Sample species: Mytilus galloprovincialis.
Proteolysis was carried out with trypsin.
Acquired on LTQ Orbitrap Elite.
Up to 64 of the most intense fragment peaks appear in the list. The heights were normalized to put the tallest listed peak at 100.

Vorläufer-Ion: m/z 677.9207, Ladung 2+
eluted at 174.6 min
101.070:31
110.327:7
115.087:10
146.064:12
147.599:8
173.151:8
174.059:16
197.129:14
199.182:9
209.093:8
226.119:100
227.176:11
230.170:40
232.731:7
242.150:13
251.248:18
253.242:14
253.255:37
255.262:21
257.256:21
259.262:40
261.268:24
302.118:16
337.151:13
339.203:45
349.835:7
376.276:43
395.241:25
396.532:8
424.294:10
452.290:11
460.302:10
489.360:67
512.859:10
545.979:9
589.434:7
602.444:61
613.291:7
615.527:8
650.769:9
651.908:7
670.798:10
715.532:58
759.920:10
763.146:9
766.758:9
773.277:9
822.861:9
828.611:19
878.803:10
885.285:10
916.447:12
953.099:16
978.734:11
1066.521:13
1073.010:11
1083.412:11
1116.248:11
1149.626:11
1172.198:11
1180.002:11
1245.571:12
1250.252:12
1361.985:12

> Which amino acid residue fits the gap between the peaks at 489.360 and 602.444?
The two peaks differ by 113.084; this matches leucine or isoleucine (L/I), residue mass 113.084.

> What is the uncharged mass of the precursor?
1353.827 Da, where the mass equals 2 times (m/z − 1.00728).

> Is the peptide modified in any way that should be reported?
Yes, it has acetylation on the N-terminus and a TMT 6/10/11-plex tag on K9.

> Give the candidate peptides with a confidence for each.
(+42.01)-MQPQIILLK(+229.16) (99%)

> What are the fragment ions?
y(2) at 489.360; y(3) at 602.444; y(4) at 715.532; internal PQI at 339.203; y(1) at 376.276; cleaved tag at 230.170; imm. Q at 101.070; y(5) at 828.611; b(2) at 302.118; b(1) at 174.059; a(1) at 146.064; internal PQII at 452.290

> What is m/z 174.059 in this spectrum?
The signal at m/z 174.059 corresponds to b(1), namely the first residue (M), charge 1+.

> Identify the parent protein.
T-complex protein 1 subunit eta (MGAL_10B032682, A0A8B6BDM5), residues 1 to 9.

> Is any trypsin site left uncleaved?
No.